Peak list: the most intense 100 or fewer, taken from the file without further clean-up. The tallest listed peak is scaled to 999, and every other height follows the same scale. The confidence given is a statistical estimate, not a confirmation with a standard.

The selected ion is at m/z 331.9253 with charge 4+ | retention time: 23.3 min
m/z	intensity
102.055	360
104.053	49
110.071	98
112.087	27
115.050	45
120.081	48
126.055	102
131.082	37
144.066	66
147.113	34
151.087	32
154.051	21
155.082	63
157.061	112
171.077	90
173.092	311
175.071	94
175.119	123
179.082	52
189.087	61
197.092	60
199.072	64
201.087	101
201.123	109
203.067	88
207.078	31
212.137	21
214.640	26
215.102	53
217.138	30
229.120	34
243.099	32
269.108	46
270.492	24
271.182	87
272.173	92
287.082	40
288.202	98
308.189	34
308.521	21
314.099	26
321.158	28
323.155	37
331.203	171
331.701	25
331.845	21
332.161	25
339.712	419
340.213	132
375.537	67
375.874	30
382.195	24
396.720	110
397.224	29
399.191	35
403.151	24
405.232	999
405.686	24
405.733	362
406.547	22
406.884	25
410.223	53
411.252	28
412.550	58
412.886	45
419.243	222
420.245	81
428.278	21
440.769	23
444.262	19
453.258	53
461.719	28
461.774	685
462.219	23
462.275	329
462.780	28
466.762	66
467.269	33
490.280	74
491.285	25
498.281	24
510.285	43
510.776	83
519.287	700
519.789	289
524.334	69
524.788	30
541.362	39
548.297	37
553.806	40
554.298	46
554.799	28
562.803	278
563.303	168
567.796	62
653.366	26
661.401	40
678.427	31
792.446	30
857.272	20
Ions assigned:
405.232 y6^2
519.287 y8^2
461.774 y7^2
339.712 y5^2
405.733 y6^2 iso1
102.055 imm E
462.275 y7^2 iso1
173.092 a2
519.789 y8^2 iso1
562.803 y9^2
563.303 y9^2 iso1
340.213 y5^2 iso1
175.119 y1
396.720 y6-NH3^2
201.123 internal-DI-CO
201.087 b2
110.071 imm H
175.071 internal-SD-CO
272.173 y2
203.067 internal-SD
271.182 y4^2
510.776 y8-NH3^2
524.334 y4-NH3
375.537 y9^3
453.258 y7-NH3^2
104.053 imm M
269.108 internal-MH
510.285 y8-H2O^2
541.362 y4
229.120 internal-DI
308.189 y7^3
375.874 y9^3 iso1
397.224 y6-NH3^2 iso1
462.780 y7^2 iso2
112.087 imm R-NH3
214.640 y3^2
270.492 y6^3
403.151 b4
308.521 y7^3 iso1
428.278 y3
Best match: AESDIMHLRPR (0.99)
Formula: C55H93N19O17S | Monoisotopic mass: 1323.6718 Da | Explained intensity: 70% | Cleavages seen: 9 of 10 | From protein: Potassium-transporting ATPase alpha chain 1 (ATP4A, P20648) | Residues: 838-848 | Taxon: Homo sapiens

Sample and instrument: This sample is of Homo sapiens origin. Proteolytic enzyme: trypsin. Fragmentation used: HCD.